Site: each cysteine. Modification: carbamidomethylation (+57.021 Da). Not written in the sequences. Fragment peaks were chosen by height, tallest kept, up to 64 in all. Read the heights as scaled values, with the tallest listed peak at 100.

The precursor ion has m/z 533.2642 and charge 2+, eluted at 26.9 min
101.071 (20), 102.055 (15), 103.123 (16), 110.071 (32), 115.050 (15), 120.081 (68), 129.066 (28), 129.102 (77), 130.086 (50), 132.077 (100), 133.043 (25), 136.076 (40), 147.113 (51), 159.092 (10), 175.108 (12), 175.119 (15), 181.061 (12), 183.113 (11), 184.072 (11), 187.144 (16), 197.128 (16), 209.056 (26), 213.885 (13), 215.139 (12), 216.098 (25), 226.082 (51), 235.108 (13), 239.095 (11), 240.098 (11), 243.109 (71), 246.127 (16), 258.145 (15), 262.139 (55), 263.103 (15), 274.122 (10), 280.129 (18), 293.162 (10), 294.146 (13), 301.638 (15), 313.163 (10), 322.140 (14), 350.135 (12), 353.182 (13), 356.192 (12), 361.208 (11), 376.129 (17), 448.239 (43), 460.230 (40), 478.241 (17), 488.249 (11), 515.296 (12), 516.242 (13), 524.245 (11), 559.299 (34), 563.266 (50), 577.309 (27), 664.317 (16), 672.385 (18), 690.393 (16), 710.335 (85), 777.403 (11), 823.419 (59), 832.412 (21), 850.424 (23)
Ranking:
1. NQLFN[Deamidated]SVDK, probability 0.99
Theoretical neutral mass: 1064.5138 Da
Explained intensity: 44%
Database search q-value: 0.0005
Observed mass: 1064.514 Da
Residues whose order the peaks leave open: N1-Q2
Fragment ions: 147.113 [y1], 262.139 [y2], 361.208 [y3], 448.239 [y4], 563.266 [y5], 710.335 [y6], 823.419 [y7], 243.109 [b2], 356.192 [b3], 129.102 [y1-H2O], 130.086 [y1-NH3], 226.082 [b2-NH3], 350.135 [int. FN[Deamidated]S], 101.071 [immonium Q], 120.081 [immonium F]

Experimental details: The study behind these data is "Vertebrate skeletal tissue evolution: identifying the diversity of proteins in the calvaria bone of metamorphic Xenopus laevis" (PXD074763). The sample was prepared from Xenopus laevis. The sample was digested using trypsin. The mass spectrometer used was Q Exactive HF-X, with HCD as the fragmentation method.